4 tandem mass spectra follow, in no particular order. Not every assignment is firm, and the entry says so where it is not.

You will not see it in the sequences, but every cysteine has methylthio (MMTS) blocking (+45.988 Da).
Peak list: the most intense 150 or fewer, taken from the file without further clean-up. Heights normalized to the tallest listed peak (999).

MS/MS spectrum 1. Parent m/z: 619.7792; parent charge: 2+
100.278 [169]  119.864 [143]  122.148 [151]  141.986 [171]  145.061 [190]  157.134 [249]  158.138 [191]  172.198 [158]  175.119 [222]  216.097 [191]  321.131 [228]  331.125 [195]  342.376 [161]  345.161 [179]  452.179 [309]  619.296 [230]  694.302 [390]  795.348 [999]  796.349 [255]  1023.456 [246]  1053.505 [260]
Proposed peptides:
#1 SGADLTEICQR - 99%
Peak assignments:
m/z 145.061: b2
m/z 175.119: y1
m/z 216.097: b3
m/z 331.125: b4
m/z 452.179: y3
m/z 694.302: y5
m/z 795.348: y6
m/z 796.349: y6 M+1
m/z 1023.456: y8

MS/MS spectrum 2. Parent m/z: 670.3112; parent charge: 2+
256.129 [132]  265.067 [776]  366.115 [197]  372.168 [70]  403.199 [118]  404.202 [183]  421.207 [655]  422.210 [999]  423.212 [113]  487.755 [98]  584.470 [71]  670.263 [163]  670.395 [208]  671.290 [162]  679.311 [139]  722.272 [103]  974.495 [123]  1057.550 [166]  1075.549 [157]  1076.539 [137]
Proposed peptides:
#1 ELHGQNPVVTPC - 85%
Peak assignments:
m/z 265.067: y2
m/z 366.115: y3
m/z 487.755: b9++
m/z 679.311: b6
m/z 974.495: b9
m/z 1057.550: b10-H2O
m/z 1075.549: b10

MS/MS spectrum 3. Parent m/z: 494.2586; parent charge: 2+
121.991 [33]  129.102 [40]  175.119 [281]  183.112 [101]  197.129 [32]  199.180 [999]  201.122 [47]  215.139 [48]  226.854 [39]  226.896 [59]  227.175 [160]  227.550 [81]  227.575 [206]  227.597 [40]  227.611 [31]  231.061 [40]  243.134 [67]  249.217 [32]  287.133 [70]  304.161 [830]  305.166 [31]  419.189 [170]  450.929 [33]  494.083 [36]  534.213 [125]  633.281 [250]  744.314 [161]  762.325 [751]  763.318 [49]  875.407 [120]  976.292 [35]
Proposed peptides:
#1 LLQVDDER - 99%
Peak assignments:
m/z 175.119: y1
m/z 199.180: a2
m/z 227.175: b2
m/z 231.061: DD internal
m/z 287.133: y2-NH3
m/z 304.161: y2
m/z 305.166: y2 M+1
m/z 419.189: y3
m/z 534.213: y4
m/z 633.281: y5
m/z 744.314: y6-NH3

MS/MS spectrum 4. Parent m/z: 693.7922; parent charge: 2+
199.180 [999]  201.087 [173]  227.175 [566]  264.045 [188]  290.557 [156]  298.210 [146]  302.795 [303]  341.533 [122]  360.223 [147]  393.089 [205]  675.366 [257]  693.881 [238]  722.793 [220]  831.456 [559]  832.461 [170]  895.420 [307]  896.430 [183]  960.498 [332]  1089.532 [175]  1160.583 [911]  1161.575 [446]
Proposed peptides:
#1 NCEVTNLNDYR - 60%
Peak assignments:
m/z 264.045: b2
m/z 393.089: b3
m/z 895.420: y7
m/z 896.430: y7 M+1

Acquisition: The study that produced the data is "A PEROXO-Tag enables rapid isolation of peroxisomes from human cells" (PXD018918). The biological source of the sample is Homo sapiens. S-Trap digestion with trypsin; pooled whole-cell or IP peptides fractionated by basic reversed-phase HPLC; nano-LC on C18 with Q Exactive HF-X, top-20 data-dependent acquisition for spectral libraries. The sample: strain: HEK293T; material: whole-cell lysate; extract: none (whole-cell digest); pool: Control-PEROXO and HA-PEROXO cells combined, high pH fractionated. Digestion of the proteins employed trypsin. These spectra were measured on Q Exactive HF-X.